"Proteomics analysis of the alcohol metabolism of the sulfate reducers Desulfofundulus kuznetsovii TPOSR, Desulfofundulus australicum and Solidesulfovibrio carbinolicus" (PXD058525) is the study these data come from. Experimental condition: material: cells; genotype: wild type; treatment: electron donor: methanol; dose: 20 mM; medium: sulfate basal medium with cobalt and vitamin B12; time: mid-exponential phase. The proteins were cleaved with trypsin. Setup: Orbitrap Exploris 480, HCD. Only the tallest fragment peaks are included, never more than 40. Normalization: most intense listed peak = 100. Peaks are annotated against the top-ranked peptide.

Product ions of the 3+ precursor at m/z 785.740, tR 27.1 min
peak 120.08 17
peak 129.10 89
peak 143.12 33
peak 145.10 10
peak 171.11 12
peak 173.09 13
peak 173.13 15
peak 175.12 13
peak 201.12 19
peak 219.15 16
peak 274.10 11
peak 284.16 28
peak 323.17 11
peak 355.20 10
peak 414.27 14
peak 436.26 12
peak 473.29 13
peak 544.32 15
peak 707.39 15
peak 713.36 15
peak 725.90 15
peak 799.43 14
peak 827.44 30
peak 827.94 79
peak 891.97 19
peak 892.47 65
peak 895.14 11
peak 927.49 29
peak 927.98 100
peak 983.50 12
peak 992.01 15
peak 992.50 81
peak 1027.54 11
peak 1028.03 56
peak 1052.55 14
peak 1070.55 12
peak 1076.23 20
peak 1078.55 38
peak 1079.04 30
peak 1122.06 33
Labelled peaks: y1 175.12 | y13(2+) 827.44 | y14(2+) 891.97 | y15(2+) 927.49 | y16(2+) 992.01 | y17(2+) 1027.54 | b2 201.12 | y16-17(2+) 983.50 | b3-18 284.16 | b4-18 355.20 | a2 173.13 | immonium F 120.08
Proposed sequence: LSTAEAEGFYAVHKERPFFR, 90%
Mods: none | Explained intensity: 20% | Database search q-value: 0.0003 | Protein match: Nucleoside diphosphate kinase (ndk, A0A4V0YQQ5) | Protein positions: 40-59 | Measured neutral mass: 2354.198 Da | Stretches of unproven order: L1-S2, G8-F19